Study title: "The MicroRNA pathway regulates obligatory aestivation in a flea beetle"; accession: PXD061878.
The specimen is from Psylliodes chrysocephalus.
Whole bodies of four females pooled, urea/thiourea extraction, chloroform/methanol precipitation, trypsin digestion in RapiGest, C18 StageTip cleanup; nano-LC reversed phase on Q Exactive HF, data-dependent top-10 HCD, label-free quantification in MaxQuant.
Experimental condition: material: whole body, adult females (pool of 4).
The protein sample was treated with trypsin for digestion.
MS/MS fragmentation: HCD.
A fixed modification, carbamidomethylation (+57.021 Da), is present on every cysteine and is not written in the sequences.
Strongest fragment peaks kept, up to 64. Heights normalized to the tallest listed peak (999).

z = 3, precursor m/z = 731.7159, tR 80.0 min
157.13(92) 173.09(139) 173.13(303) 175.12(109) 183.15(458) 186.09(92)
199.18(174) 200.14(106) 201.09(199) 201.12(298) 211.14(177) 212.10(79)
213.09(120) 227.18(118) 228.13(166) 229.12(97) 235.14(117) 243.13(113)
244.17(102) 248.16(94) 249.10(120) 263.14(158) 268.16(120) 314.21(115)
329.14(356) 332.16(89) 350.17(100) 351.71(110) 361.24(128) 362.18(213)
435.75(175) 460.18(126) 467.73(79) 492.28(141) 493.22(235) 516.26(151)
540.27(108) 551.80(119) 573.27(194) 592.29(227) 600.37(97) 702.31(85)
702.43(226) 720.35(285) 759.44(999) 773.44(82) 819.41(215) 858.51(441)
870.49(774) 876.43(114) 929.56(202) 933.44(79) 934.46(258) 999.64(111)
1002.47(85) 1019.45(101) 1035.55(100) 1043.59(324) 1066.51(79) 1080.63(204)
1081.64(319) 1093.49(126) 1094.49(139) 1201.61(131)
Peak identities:
248.16 → y2 +TK
361.24 → y3 +L
492.28 → y4 +M
702.43 → y6 +PL
351.71 → y6^2
759.44 → y7 +G
858.51 → y8 +V
929.56 → y9 +A
1043.59 → y10 +N
201.09 → b2 +AE
329.14 → b3 +Q
460.18 → b4 +M
573.27 → b5 +L
702.31 → b6 +E
1019.45 → b9-18
173.09 → a2
228.13 → int AVG
268.16 → int GPL
Likeliest peptide: AEQMLETFSINAVGPLMLTK
ID confidence: almost certain, 99%
Mods: none; Elemental formula: C97H161N23O30S2; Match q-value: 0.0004; From protein: C-factor (PSYICH_LOCUS8435, A0A9P0CYM2); Location: 104-123; Species: Psylliodes chrysocephalus